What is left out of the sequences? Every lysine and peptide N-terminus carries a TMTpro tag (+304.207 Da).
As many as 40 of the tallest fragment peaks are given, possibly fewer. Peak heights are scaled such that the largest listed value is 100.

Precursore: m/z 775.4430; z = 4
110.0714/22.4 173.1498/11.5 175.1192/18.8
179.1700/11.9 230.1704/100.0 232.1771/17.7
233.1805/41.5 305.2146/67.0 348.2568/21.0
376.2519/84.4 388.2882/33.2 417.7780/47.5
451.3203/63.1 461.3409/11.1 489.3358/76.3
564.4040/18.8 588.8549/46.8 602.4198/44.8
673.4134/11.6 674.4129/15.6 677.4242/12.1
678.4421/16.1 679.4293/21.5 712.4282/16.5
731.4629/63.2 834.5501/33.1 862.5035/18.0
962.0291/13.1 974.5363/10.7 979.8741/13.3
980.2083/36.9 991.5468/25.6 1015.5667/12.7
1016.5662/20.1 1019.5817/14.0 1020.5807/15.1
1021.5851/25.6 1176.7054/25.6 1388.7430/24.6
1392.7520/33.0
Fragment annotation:
451.3203,y1
564.4040,y2
678.4421,y3
834.5501,y4
417.7780,y4²⁺
1176.7054,y7
588.8549,y7²⁺
376.2519,b1
489.3358,b2
602.4198,b3
731.4629,b4
862.5035,b5
991.5468,b6
712.4282,b7²⁺
962.0291,b11²⁺
348.2568,a1
461.3409,a2
305.2146,tag ion
Top candidate: ALIEMEKQQQDQVDRNIK - 0.99
Theoretical neutral mass: 3097.7376 Da; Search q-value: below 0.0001; Measured neutral mass: 3097.743 Da; Order not fixed by the main ion series: Q8-D11, Q12-D14

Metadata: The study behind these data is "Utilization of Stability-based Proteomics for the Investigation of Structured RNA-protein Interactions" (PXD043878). Derived from Homo sapiens. Sample conditions: strain: LNCaP; material: nuclear lysate. The enzyme used for digestion was trypsin. Fragmentation was carried out by HCD, with Orbitrap Exploris 480 as the instrument.